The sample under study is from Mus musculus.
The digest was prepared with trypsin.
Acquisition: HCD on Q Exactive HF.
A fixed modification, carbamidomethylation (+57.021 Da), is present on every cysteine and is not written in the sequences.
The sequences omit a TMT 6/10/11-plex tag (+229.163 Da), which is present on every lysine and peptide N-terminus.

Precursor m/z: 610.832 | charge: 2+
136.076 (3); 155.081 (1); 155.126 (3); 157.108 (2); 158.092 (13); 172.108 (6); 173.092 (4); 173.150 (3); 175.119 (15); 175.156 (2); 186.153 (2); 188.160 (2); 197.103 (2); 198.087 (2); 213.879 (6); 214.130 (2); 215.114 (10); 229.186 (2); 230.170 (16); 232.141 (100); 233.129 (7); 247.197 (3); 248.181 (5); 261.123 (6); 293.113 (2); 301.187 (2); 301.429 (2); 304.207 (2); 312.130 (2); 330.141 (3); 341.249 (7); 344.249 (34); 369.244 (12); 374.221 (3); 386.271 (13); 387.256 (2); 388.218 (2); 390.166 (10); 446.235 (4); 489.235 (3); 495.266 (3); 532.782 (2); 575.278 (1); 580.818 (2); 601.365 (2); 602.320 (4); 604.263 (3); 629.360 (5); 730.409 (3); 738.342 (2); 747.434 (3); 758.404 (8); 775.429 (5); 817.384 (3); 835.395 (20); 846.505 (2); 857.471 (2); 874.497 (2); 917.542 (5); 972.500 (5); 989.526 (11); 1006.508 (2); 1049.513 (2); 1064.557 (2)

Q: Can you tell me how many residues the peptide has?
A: 8 amino acid residues.

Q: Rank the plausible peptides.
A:
  RPYEVDGR [very strong, 99%]

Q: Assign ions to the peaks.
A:
232.141,y2
835.395,y7
230.170,tag ion
175.119,y1
386.271,b1
158.092,y1-NH3
989.526,b6
390.166,int. PYE
215.114,y2-NH3
758.404,b4-NH3
233.129,int. PY-CO
261.123,int. PY
972.500,b6-NH3
775.429,b4
629.360,b3-NH3
602.320,prec-NH3++
446.235,y4
136.076,imm Y
817.384,y7-H2O
495.266,b6++
604.263,int. PYEVD
489.235,int. PYEV
747.434,a4
330.141,y3-NH3
157.108,y1-H2O
874.497,b5
293.113,int. YE
846.505,a5
214.130,y2-H2O
857.471,b5-NH3
388.218,b4++
738.342,y6
575.278,y5

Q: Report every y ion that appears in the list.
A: y1, y2, y4, y5, y6 and y7.

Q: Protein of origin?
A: Scaffold attachment factor B1 (Safb, D3YXK2), residues 733 to 740.

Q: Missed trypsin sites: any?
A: The peptide contains none.